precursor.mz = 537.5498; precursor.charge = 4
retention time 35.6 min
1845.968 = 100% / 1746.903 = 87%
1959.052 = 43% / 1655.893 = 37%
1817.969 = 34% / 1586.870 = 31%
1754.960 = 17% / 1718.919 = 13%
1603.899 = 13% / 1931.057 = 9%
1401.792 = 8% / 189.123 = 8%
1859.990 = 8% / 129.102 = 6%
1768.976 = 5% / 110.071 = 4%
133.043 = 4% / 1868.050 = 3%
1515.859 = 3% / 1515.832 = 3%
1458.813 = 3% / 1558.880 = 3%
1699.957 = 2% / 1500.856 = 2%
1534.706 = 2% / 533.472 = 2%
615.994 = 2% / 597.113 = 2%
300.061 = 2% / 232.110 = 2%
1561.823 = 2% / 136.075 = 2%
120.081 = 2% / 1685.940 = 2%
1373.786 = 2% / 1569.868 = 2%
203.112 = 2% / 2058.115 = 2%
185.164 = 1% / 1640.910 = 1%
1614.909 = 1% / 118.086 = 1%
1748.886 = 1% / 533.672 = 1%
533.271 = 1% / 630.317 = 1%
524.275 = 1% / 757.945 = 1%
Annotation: 189.123 y2 +VA | 1401.792 b12 | 1458.813 b13 +G | 1515.832 b14 +G | 1586.870 b15 +A | 1746.903 b16 +C[+57.0215] | 1845.968 b17 +V | 615.994 b17³⁺ | 1959.052 b18 +L | 2058.115 b19 +V | 1558.880 a15 | 1817.969 a17 | 1931.057 a18 | 120.081 immonium F | 133.043 immonium C(cam)
Suggested sequence: FSRRAEEKIKGVGGAC[+57.0215]VLVA
ID confidence: 90%
Alternatives: none found
Modified residues: carbamidomethylation on C16
Elemental formula: C93H159N29O27S
Calculated mass: 2146.1681 Da
Precursor mass error: +0.9 ppm
Intensity explained: 70%
Bonds covered: 8 of 19
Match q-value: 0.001
Source protein: Large ribosomal subunit protein uL15 (Rpl27a, P14115)
Organism: Mus musculus
Neutral mass: 2146.170 Da

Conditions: Sample source (organism): Mus musculus. Pancreas biopsies (~20 mg) homogenised in 6 M guanidine HCl, acetonitrile precipitation, HLB solid phase extraction, reduction and alkylation; nano LC on Ultimate 3000 with Q Exactive Plus Orbitrap, identification with Peaks against mouse SwissProt. Conditions of this sample: material: pancreas; extract: peptides, guanidine HCl extraction and solid phase extraction, reduced and alkylated. The peptides were analyzed without enzymatic digestion.